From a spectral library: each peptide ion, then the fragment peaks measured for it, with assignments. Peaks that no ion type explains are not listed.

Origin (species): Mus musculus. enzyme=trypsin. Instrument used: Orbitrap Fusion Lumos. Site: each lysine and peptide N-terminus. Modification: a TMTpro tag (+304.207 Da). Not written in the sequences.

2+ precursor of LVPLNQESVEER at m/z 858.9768
* 158.09	5 y1-NH3
* 175.12	28 y1
* 243.11	3 internal-NQ
* 287.13	2 y2-NH3
* 304.16	23 y2
* 305.21	22 whole tag
* 325.19	6 internal-PLN
* 372.15	2 internal-NQE
* 390.30	36 a1
* 418.30	100 b1
* 433.20	4 y3
* 453.25	6 internal-PLNQ
* 489.37	10 a2
* 517.37	64 b2
* 532.27	3 y4
* 619.30	20 y5
* 669.32	4 internal-PLNQES
* 727.50	7 b4
* 748.35	4 y6
* 841.55	5 b5
* 876.40	5 y7
* 969.60	4 b6
* 973.42	4 y8-NH3
* 990.45	8 y8
* 1098.65	4 b7
* 1103.53	4 y9
* 1182.58	3 y10-H2O
* 1183.56	9 y10-NH3
* 1200.59	90 y10
* 1299.65	22 y11
Certainty: very strong, 99%

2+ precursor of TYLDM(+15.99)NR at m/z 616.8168
* 112.09	7 immonium R-NH3
* 158.09	8 y1-NH3
* 175.12	39 y1
* 272.13	12 y2-NH3
* 289.16	11 y2
* 305.21	19 whole tag
* 372.20	100 y3-CH4SO
* 378.27	5 a1
* 406.26	21 b1
* 436.20	29 y3
* 487.22	4 y4-CH4SO
* 541.33	11 a2
* 569.32	26 b2
* 654.41	7 a3
* 682.41	22 b3
* 763.37	9 y6-CH4SO
* 769.44	12 a4
* 797.43	76 b4
* 880.47	8 b5-CH4SO
* 944.47	4 b5
Certainty: very strong, 99%

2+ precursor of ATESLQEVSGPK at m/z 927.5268
* 258.11	10 internal-QE
* 305.21	57 whole tag
* 329.18	4 internal-SLQ
* 348.26	33 a1
* 376.25	79 b1
* 449.30	6 a2
* 451.32	33 y1
* 458.22	4 internal-ESLQ
* 477.30	30 b2
* 548.37	96 y2
* 578.35	12 a3
* 588.33	7 b3-H2O
* 605.39	76 y3
* 606.34	53 b3
* 665.38	15 a4
* 674.42	7 y4-H2O
* 675.36	16 b4-H2O
* 692.42	100 y4
* 693.37	69 b4
* 778.46	17 a5
* 788.45	17 b5-H2O
* 791.49	31 y5
* 806.46	44 b5
* 902.53	5 y6-H2O
* 906.52	11 a6
* 920.53	16 y6
* 934.51	50 b6
* 1031.57	12 y7-NH3
* 1035.56	11 a7
* 1048.59	13 y7
* 1063.56	75 b7
* 1162.63	25 b8
* 1248.71	6 y9
* 1288.67	6 b10-H2O
* 1306.68	6 b10
Certainty: very strong, 99%